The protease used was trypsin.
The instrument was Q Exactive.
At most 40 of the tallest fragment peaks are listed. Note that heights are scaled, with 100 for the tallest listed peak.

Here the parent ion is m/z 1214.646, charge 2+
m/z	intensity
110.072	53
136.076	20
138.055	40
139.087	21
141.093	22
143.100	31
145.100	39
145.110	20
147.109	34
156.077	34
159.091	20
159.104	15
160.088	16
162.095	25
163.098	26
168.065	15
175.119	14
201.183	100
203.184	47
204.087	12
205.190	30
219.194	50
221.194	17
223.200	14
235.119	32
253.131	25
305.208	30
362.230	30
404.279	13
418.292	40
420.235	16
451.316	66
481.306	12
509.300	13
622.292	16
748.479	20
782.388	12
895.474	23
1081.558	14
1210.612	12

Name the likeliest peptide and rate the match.
(+304.21)-GFSEGLWEIENNPTVK(+304.21)
Confidence: 99%

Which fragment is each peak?
159.091 [immonium W]; 305.208 [cleaved tag]; 362.230 [b(1)]; 451.316 [y(1)]; 481.306 [a(2)]; 509.300 [b(2)]; 748.479 [y(4)]; 782.388 [b(5)]; 895.474 [b(6)]; 1081.558 [b(7)]; 1210.612 [b(8)]

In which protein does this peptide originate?
Hepatoma-derived growth factor (HDGF, P51858), residues 81 to 96.

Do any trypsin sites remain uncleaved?
None present.

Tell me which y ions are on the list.
y1 and y4.